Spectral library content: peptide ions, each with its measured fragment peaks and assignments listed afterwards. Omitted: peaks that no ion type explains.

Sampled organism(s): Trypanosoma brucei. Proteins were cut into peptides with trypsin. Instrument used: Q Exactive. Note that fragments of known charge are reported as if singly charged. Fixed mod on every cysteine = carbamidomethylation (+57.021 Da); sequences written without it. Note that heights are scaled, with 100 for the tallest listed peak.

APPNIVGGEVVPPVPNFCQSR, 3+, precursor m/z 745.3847
101.072:2 <Imm-Q>,
120.081:8 <Imm-F>,
141.103:1 <a2>,
169.097:1 <b2>,
169.134:3 <int VP-CO>,
175.119:2 <y1>,
187.072:1 <int GE>,
195.113:2 <int PP>,
197.129:2 <int VP>,
212.103:2 <int PN>,
244.093:1 <int GGE>,
294.182:8 <int VPP>,
309.156:2 <int PPN>,
422.241:4 <int PPNI>,
493.276:3 <b5>,
521.310:5 <int PPNIV>,
550.242:2 <y4>,
592.353:3 <b6>,
697.309:3 <y5>,
811.357:3 <y6>,
818.409:1 <b9-NH3>,
835.434:10 <b9>,
891.381:1 <y7-NH3>,
908.405:47 <y7>,
934.500:16 <b10>,
1005.571:1 <a11>,
1015.549:2 <b11-H2O>,
1033.570:14 <b11>,
1104.529:13 <y9>,
1201.580:100 <y10>
Estimated confidence: 0.98

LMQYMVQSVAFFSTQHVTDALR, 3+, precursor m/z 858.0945
101.072:100 <Imm-Q>,
104.053:26 <Imm-M>,
110.072:24 <Imm-H>,
120.081:89 <Imm-F>,
136.076:22 <Imm-Y>,
175.120:36 <y1>,
217.137:69 <a2>,
245.130:23 <b2>,
359.241:32 <y3>,
373.191:42 <b3>,
575.313:30 <y5>,
674.381:25 <y6>,
746.889:29 <y13(2+)>,
811.448:52 <y7>,
990.491:47 <b17-H2O(2+)>,
1127.584:97 <y10>,
1274.653:67 <y11>,
1421.720:35 <y12>,
1492.737:38 <y13>,
1678.836:23 <y15>,
1789.881:45 <y16-NH3>,
1905.985:41 <y17>
Estimated confidence: 0.99

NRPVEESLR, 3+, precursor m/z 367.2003
102.056:73 <Imm-E>,
112.088:6 <Imm-R-NH3>,
158.093:13 <y1-NH3>,
169.134:15 <int PV-CO>,
173.129:13 <int SL-CO>,
175.119:74 <y1>,
197.129:7 <int PV>,
201.124:8 <int SL>,
254.125:39 <b2-NH3>,
271.152:46 <b2>,
271.178:7 <y2-NH3>,
288.203:24 <y2>,
351.177:12 <b3-NH3>,
375.236:84 <y3>,
439.279:49 <a4>,
450.248:6 <b4-NH3>,
467.273:83 <b4>,
486.267:29 <y4-H2O>,
493.280:6 <y8(2+)>,
504.279:100 <y4>,
568.322:13 <a5>,
579.286:5 <b5-NH3>,
596.316:31 <b5>,
615.310:44 <y5-H2O>,
633.322:34 <y5>,
967.531:5 <y8-H2O>
Estimated confidence: 0.99